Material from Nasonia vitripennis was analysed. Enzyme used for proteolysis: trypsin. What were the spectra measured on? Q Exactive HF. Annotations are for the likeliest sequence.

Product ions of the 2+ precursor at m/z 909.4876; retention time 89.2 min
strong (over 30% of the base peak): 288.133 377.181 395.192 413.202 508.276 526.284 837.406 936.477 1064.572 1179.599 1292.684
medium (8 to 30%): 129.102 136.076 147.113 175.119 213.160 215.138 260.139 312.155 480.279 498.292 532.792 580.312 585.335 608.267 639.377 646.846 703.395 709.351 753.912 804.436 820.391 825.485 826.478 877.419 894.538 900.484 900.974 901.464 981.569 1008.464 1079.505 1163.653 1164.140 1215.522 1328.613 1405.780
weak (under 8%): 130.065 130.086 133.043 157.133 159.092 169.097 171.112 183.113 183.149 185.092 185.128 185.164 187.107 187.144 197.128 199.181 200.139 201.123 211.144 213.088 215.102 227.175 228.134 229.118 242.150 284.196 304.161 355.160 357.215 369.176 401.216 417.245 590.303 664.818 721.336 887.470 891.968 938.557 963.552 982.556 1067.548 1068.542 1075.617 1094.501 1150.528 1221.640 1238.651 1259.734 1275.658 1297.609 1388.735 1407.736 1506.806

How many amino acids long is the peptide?
Residues: 15.

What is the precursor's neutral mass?
Taking the proton mass 1.00728 off the m/z and then multiplying by 2 gives 1816.961 Da.

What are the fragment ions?
136.08 [imm Y], 175.12 [y1], 183.11 [a2], 187.14 [int TI-CO], 197.13 [int TI-H2O], 199.18 [int II-CO], 200.14 [int VQ-CO], 201.12 [int VT], 215.14 [int TI], 227.18 [int II], 228.13 [int VQ], 229.12 [int ID], 304.16 [y2], 312.16 [b3], 357.22 [int IDK], 395.19 [b4-H2O], 413.20 [b4], 417.25 [y3], 498.29 [a5], 508.28 [b5-H2O], 526.28 [b5], 532.79 [y8++], 580.31 [y4], 590.30 [y9++], 639.38 [b6], 646.85 [y10++], 703.40 [y11++], 709.35 [y5], 753.91 [y12++], 804.44 [y13++], 820.39 [y6-NH3], 837.41 [y6], 900.48 [prec-H2O++], 900.97 [prec-NH3++], 936.48 [y7], 963.55 [b9-H2O], 981.57 [b9], 1064.57 [y8], 1179.60 [y9], 1221.64 [b11-NH3], 1238.65 [b11], 1275.66 [y10-NH3], 1292.68 [y10], 1388.74 [y11-NH3], 1405.78 [y11], 1506.81 [y12]

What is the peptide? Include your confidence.
[Gln->pyro-Glu]-QVTTIIDKVQEYLER
Estimated confidence: near certain, 99%
Could also be: none